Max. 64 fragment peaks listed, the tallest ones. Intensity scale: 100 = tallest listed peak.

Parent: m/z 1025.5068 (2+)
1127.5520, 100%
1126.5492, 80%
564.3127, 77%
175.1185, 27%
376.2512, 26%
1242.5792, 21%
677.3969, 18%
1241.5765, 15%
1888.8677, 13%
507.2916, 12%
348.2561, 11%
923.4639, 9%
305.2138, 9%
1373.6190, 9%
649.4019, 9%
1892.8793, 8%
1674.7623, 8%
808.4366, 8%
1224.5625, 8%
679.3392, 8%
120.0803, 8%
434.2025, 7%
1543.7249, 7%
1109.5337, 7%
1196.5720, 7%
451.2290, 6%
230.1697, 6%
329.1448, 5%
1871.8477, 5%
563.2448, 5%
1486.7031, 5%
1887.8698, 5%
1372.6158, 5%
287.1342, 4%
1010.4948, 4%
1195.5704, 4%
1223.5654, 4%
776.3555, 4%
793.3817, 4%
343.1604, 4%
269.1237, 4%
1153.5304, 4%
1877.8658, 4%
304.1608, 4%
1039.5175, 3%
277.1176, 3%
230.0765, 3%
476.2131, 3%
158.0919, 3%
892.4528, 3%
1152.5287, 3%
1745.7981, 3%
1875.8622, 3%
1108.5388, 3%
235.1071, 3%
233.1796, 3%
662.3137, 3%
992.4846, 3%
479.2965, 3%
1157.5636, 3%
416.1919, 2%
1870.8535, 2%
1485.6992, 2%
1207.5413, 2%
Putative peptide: (tmtpro)-FDIEMSMRGDIFER
Probability correct: 0.99
Elemental formula: C83[13C]7H141N21[15N]2O27S2; Calculated monoisotopic mass: 2048.9984 Da; Explained intensity: 31%; From protein: Neurolysin, mitochondrial (NLN, Q9BYT8); Location: 132-145; Organism: Homo sapiens; Precursor neutral mass: 2048.999 Da; Order not fixed by the main ion series: F1-E4, M5-M7, R8-G9
Fragment ions: F immonium (120.0803), y1-NH3 (158.0919), y1 (175.1185), y2-NH3 (287.1342), y2 (304.1608), intact tag (305.2138), y3-NH3 (434.2025), y3 (451.2290), y4 (564.3127), y5-NH3 (662.3137), y5 (679.3392), y7 (892.4528), y10-H2O (1223.5654), y10 (1241.5765), y10 iso1 (1242.5792), b10 (1486.7031)

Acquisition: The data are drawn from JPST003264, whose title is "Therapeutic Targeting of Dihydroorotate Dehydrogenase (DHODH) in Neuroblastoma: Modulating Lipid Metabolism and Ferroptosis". Sampled organism(s): Homo sapiens. Sample details: strain: SK-N-BE(2)C; material: cells; medium: DMEM with 10% fetal bovine serum; mixed conditions: Regorafenib vs DMSO vehicle, DHODH shRNA knockdown vs LacZ control; fraction: fraction 7. Enzyme: trypsin. MS instrument: Orbitrap Fusion Lumos | fragmentation: HCD.